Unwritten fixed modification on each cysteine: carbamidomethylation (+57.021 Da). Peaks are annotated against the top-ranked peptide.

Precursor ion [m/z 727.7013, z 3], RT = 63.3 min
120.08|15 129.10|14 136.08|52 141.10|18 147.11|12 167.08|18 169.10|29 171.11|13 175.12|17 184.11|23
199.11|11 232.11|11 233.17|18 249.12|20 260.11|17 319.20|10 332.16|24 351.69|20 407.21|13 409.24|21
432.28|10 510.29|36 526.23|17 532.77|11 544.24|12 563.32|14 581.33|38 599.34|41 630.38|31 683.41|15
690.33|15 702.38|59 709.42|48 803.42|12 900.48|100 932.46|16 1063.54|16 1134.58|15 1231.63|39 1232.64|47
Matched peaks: 120.08 -> Imm-F | 136.08 -> Imm-Y | 141.10 -> internal PA-CO | 169.10 -> internal PA | 171.11 -> internal PT-CO | 175.12 -> y1 | 199.11 -> internal PT | 232.11 -> a2 | 249.12 -> internal TF | 260.11 -> b2 | 332.16 -> internal PAY | 351.69 -> y6 2+ | 544.24 -> b5-NH3 | 690.33 -> b6-H2O | 702.38 -> y6 | 900.48 -> y8 | 932.46 -> b8-H2O | 1063.54 -> y9 | 1134.58 -> y10 | 1231.63 -> y11 | 1232.64 -> y11 13C
Best match: QMSITFLEPAYPTPGHVHR - 0.90
Mods: none; Chemical formula: C99H149N27O27S; Monoisotopic mass: 2180.0837 Da; Mass error: -0.7 ppm; Share of listed intensity explained: 58%; Cleavages seen: 7 of 18; Species: Homo sapiens

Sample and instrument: The analysed material came from Homo sapiens. The sample: clinical group: histologically normal; time: adult; material: urinary bladder; extract: basic reversed-phase peptide fractionation; method: basic reversed-phase fractionation, LTQ Orbitrap Elite; fraction: 23. Which fragmentation method? HCD.